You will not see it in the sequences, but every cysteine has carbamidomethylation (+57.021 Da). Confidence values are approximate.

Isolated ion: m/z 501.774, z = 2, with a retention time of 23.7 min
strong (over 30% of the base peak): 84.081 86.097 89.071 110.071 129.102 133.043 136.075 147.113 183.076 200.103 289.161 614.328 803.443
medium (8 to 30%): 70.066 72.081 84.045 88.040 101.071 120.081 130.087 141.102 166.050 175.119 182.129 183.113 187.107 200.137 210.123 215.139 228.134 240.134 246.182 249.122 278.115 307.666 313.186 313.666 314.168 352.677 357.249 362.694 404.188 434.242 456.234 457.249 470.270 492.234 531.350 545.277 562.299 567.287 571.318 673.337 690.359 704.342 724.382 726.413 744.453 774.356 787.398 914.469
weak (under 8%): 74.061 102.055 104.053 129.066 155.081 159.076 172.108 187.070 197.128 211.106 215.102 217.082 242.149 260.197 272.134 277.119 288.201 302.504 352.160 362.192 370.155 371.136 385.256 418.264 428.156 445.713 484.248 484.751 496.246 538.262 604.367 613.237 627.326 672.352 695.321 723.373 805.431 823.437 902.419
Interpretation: AQLQQGMVK [99%]
Chemical formula: C42H75N13O13S
Calculated mass: 1001.5328 Da
Explained intensity: 42%
Source protein: Clathrin heavy chain (100114717, A0A7M7LK07)
Location: 1114-1122
Order taken from the database: A1-Q2, G6-M7
What each peak is: y1 +K 147.113, y2 +V 246.182, y4 +GM 434.242, y5 +Q 562.299, y6 +Q 690.359, y7 +L 803.443, b2 +AQ 200.103, b3 +L 313.186, y1-H2O 129.102, y1-NH3 130.087, y5-NH3 545.277, y6-NH3 673.337, y8-NH3 914.469, b2-NH3 183.076, a2 172.108, V immonium 72.081, Q-NH3 immonium 84.045, K-NH3 immonium 84.081, L/I immonium 86.097, Q immonium 101.071, M immonium 104.053

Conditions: Species sampled: Nasonia vitripennis. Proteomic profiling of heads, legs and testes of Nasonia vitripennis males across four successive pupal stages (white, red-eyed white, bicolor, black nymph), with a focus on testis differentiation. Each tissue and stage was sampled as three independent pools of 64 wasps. Proteolysis was carried out with trypsin. Instrument = Q Exactive HF.